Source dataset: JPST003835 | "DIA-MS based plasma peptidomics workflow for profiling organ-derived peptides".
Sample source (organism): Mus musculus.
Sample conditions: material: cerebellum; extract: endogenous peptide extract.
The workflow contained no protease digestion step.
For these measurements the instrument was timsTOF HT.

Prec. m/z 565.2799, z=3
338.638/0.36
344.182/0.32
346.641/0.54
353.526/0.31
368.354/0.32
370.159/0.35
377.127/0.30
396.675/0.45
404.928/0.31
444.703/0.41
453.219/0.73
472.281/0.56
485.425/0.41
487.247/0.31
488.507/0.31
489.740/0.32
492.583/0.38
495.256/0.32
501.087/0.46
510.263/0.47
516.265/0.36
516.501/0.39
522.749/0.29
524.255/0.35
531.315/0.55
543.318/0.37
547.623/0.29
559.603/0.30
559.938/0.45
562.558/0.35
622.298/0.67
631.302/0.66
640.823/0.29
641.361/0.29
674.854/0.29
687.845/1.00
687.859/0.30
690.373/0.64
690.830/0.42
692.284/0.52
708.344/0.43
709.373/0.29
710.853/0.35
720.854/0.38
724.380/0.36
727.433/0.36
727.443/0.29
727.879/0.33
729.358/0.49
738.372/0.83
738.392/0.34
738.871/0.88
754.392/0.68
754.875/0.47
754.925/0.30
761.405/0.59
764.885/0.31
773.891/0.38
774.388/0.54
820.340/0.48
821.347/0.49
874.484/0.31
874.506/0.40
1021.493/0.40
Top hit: WSRM[Oxidation]DQLAKELTAE
Match probability: 98%
PTMs: oxidation on M4 | Theoretical neutral mass: 1692.8141 Da | Error: +2.2 ppm | Explained intensity: 39% | Bonds covered: 9 of 13 | Source protein: Chromogranin-A (Chga, P26339) | Measured neutral mass: 1692.818 Da
Matched peaks:
* 690.373 = y6
* 761.405 = y7
* 874.484 = y8
* 710.853 = y12++
* 692.284 = b5
* 346.641 = b5++
* 820.340 = b6
* 631.302 = b10++
* 687.845 = b11++
* 738.372 = b12++
* 773.891 = b13++
* 622.298 = b10-H2O++
* 729.358 = b12-H2O++
* 764.885 = b13-H2O++
* 559.603 = prec-NH3+++
* 344.182 = internal-ELT
* 559.938 = prec-NH3+++ 13C
* 738.871 = b12++ 13C
* 774.388 = b13++ 13C
* 821.347 = b6 13C